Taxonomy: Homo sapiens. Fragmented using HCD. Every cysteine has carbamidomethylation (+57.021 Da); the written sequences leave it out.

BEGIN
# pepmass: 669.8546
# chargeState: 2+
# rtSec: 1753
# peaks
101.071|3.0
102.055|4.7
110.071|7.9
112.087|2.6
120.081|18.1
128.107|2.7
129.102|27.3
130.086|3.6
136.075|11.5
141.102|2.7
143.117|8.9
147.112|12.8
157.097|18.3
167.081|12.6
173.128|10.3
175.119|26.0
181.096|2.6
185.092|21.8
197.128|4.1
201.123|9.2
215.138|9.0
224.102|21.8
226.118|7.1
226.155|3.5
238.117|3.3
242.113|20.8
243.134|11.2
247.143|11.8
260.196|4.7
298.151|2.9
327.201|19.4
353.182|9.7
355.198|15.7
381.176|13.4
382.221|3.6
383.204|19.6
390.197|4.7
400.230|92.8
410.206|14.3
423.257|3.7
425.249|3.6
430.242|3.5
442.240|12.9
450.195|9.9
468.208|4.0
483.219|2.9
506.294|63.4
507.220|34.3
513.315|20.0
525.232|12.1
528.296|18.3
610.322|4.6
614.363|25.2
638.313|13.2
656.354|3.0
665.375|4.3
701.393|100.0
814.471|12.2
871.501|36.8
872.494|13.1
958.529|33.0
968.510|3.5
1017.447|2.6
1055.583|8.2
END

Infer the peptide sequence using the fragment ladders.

From precursor m/z 669.8546 and charge 2+, the neutral mass comes to 1337.695 Da.

Beginning at water plus a proton (19.018), read the y ions from the C-terminus:
y1 175.119: +156.101 = R
y3 400.230: +225.111 = a gap that may be P + Q (this step gives no order)
y4 513.315: +113.085 = L/I
y5 614.363: +101.048 = T
y6 701.393: +87.030 = S
y7 814.471: +113.078 = L/I
y8 871.501: +57.030 = G
y9 958.529: +87.028 = S
y10 1055.583: +97.054 = P
End of the y ladder to MH+: 283.12 = a gap that may be P + W (this step gives no order)

b-ion ladder, read starting at the N-terminus, from a single proton (1.007):
b? 381.176: +380.169 = an unread stretch
b? 468.208: +87.032 = S
b? 525.232: +57.024 = G
b? 638.313: +113.081 = L/I

Partial sequence: [gap 283.12]PSGLSTL[gap 225.111]R. Any L could be I.

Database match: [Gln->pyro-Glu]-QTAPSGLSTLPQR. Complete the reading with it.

283.12 = [Gln->pyro-Glu]-QTA (calculated 283.117)
225.111 = PQ (calculated 225.111)
Total: 1337.694 Da calculated, 1337.695 Da from the precursor.

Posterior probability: 0.99
Fragment assignments: 175.119 -> y1 | 400.230 -> y3 | 513.315 -> y4 | 614.363 -> y5 | 701.393 -> y6 | 814.471 -> y7 | 871.501 -> y8 | 958.529 -> y9 | 1055.583 -> y10 | 528.296 -> y10^2 | 381.176 -> b4 | 468.208 -> b5 | 525.232 -> b6 | 638.313 -> b7 | 382.221 -> y3-H2O | 383.204 -> y3-NH3 | 450.195 -> b5-H2O | 507.220 -> b6-H2O | 185.092 -> a2 | 353.182 -> a4 | 610.322 -> a7 | 173.128 -> internal-LS-CO | 197.128 -> internal-TL-H2O | 201.123 -> internal-LS | 215.138 -> internal-TL | 224.102 -> internal-PSG-H2O | 226.118 -> internal-PQ | 242.113 -> internal-PSG | 355.198 -> internal-PSGL | 101.071 -> immonium Q | 112.087 -> immonium R-NH3